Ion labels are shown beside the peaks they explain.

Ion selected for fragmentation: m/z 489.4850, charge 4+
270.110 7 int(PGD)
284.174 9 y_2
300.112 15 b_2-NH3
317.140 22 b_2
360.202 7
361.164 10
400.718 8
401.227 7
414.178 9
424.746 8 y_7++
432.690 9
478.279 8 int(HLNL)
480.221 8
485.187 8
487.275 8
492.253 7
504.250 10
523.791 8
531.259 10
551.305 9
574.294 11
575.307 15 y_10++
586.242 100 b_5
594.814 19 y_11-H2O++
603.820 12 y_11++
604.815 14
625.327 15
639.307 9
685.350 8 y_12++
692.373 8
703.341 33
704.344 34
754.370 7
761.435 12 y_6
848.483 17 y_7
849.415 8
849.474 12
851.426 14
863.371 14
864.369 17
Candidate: C(cam)RPGDYGSDVSHLNLHK
Conf.: very likely, 90%
Modifications: carbamidomethylation on C1
Molecular formula: C82H127N27O27S
Calculated mass: 1953.9115 Da
Backbone bonds with an ion: 7 of 16
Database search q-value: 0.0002
Precursor neutral mass: 1953.911 Da
Termini: one end was not made by the enzyme
Residues whose order the peaks leave open: C1-R2, P3-D5, S8-V10, H12-L15, H16-K17

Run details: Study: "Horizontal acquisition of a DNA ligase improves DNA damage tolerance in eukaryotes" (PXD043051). Organism of origin: Adineta vaga. Protease: trypsin. The spectra were recorded on timsTOF Pro.